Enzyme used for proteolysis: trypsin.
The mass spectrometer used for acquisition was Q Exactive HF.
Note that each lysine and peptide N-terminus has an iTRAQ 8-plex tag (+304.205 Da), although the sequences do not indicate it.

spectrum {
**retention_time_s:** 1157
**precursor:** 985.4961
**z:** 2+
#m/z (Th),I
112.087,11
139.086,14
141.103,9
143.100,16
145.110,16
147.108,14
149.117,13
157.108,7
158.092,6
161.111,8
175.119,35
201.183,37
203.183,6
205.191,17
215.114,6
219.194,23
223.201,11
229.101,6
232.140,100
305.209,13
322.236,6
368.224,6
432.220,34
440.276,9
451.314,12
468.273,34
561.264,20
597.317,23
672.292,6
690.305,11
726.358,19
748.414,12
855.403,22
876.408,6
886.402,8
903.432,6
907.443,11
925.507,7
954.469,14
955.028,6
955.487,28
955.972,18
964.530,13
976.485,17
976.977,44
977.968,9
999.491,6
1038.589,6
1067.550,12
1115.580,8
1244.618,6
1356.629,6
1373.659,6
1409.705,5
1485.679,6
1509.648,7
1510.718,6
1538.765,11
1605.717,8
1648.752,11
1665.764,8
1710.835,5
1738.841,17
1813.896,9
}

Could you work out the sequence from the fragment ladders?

The precursor sits at m/z 985.4961 with charge 2+, so the neutral mass is 1968.978 Da.

Series: y; read from: C-terminus; start: water plus a proton (19.018):
y1 175.119: +156.101 = R
y2 232.140: +57.021 = G
y4 432.220: +200.080 = a gap that fits A + E, or C + P (order open)
y5 561.264: +129.044 = E
y6 690.305: +129.041 = E
y8 903.432: +213.127 = a gap that fits G + R, or N + V (order open)
y10 1115.580: +212.148 = a gap that fits L/I + V (order open)
y11 1244.618: +129.038 = E
y12 1373.659: +129.041 = E
Intact peptide (MH+) less the final y ion: 596.33 = a gap that fits E + Y, after taking off the terminal +304.21 (order open)

The b-ion series, read from the N-terminus, with a start of 1.007 (one proton):
b1 468.273: +467.266 = Y with the terminal +304.21
b2 597.317: +129.044 = E
b3 726.358: +129.041 = E
b4 855.403: +129.045 = E
b5 954.469: +99.066 = V
b6 1067.550: +113.081 = L/I
b 1409.705: +342.155 = a gap that this step does not resolve
b 1538.765: +129.060 = E
b 1738.841: +200.076 = a gap that fits A + E, or C + P (order open)
Step from the last b ion to MH+ less water: 213.13 = a gap that fits G + R (order open)

These steps get as far as YEEEVL<213.127>EE<200.076>GR, leaving the gaps open. Any L could be I.

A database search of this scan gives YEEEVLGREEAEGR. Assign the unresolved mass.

Gap 213.127 -> GR (213.123)
Gap 200.076 -> AE (200.080)
Peptide mass: 1968.970 Da (calculated).

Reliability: almost certain, 99%
Explained peaks: 112.087 imm R-NH3; 157.108 y1-H2O; 158.092 y1-NH3; 175.119 y1; 215.114 y2-NH3; 232.140 y2; 432.220 y4; 440.276 a1; 468.273 b1; 561.264 y5; 597.317 b2; 672.292 y6-H2O; 690.305 y6; 726.358 b3; 855.403 b4; 886.402 y8-NH3; 903.432 y8; 954.469 b5; 976.485 precursor-H2O^2; 976.977 precursor-NH3^2; 999.491 y9-NH3; 1067.550 b6; 1115.580 y10; 1244.618 y11; 1356.629 y12-NH3; 1373.659 y12; 1409.705 b9; 1485.679 y13-NH3; 1538.765 b10; 1738.841 b12